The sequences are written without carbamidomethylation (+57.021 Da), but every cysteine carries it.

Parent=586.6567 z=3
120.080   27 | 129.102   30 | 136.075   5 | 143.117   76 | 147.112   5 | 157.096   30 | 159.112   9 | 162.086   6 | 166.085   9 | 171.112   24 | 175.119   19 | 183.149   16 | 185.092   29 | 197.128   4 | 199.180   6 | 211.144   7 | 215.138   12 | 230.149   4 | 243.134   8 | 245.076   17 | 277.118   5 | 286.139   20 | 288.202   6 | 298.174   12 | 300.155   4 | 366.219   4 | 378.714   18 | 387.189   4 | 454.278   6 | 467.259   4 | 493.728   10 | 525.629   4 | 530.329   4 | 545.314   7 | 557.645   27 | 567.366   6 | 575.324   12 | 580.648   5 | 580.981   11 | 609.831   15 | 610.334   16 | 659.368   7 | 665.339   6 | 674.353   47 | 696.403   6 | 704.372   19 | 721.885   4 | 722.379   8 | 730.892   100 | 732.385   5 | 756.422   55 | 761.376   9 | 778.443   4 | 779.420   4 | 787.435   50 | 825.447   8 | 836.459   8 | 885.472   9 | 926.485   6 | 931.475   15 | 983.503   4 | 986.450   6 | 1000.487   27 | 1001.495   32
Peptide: unidentified

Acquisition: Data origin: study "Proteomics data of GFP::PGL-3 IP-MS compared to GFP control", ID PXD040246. This sample is of Caenorhabditis elegans origin. Conditions of this sample: material: embryos; treatment: heat stress (26 °C); extract: GFP-Trap immunoprecipitation. Digested with trypsin. MS instrument: Orbitrap Exploris 480 | fragmentation: HCD.